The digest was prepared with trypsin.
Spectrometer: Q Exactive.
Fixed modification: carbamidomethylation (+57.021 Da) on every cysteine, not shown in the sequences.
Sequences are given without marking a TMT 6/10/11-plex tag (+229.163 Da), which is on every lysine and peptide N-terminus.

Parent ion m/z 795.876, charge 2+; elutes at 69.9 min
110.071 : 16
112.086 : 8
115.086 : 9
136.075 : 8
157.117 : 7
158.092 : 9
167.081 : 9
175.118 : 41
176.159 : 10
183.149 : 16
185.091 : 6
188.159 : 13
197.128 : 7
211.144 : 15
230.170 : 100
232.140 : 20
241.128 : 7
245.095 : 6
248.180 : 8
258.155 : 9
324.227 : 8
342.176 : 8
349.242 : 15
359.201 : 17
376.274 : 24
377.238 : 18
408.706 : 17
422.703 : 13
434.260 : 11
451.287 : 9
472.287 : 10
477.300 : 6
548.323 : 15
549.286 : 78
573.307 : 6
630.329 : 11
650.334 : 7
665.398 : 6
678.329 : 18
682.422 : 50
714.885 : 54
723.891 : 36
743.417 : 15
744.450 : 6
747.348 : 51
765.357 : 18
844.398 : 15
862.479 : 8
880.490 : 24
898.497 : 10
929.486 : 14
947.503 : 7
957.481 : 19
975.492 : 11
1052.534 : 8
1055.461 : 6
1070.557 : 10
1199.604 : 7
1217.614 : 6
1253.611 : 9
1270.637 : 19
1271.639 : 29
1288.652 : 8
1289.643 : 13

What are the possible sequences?
1. FGDES(+79.97)PLLTM(+15.99)R, probability 0.90
2. FGDESPLLT(+79.97)M(+15.99)R, probability 0.05
Too few site-determining ions to place the modification firmly.

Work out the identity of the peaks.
{"y(1)": 175.118, "b(1)": 377.238, "b(2)": 434.260, "b(3)": 549.286, "b(4)": 678.329, "b(7)": 1055.461, "y(1)-NH3": 158.092, "y(2)-CH4SO": 258.155, "y(3)-CH4SO": 359.201, "y(4)-CH4SO": 472.287, "y(6)-CH4SO": 682.422, "b(5)-H3PO4": 747.348, "b(6)-H3PO4": 844.398, "b(7)-H3PO4": 957.481, "a(1)": 349.242, "a(4)": 650.334, "internal PLL": 324.227, "imm(R-NH3)": 112.086, "tag ion": 230.170}

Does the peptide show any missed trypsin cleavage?
It has none.

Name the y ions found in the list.
y1.

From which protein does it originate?
BTB/POZ domain-containing protein 7 (BTBD7, Q9P203), residues 718 to 728.